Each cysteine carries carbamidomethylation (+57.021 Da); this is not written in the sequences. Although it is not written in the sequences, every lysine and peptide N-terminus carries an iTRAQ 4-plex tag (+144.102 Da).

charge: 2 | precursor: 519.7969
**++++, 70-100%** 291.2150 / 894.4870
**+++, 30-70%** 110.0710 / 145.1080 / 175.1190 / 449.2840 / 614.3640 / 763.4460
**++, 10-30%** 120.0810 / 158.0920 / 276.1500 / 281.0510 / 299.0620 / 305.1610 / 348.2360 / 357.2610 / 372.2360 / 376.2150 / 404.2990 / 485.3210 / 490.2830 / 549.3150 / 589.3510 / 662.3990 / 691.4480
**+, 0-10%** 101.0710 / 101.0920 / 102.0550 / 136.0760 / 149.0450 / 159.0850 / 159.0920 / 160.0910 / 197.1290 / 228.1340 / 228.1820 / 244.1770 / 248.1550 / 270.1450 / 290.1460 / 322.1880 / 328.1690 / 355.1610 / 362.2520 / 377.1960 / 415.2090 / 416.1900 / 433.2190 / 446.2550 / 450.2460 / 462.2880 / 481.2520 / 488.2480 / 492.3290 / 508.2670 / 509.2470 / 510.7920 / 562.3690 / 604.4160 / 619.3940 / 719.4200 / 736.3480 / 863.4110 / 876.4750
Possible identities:
1) MTLVQFR	99%
Modified residues: only the fixed ones; Elemental formula: C44[13C]3H79N12[15N]O11S; Calculated mass: 1037.5814 Da; Bond coverage: 6 of 6; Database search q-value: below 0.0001; Observed mass: 1037.579 Da
Assignments: imm Q (101.0710), imm F (120.0810), tag ion (145.1080), y1-NH3 (158.0920), y1 (175.1190), a1 (248.1550), b1 (276.1500), y2-NH3 (305.1610), y2 (322.1880), b2 (377.1960), y3-NH3 (433.2190), y3 (450.2460), a3 (462.2880), b3 (490.2830), parent-H2O^2 (510.7920), y4 (549.3150), b4 (589.3510), y5 (662.3990), y6 (763.4460)

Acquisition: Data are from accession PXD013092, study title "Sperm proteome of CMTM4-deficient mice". The biological material was derived from Mus musculus. Digest: trypsin. MS used: Q Exactive.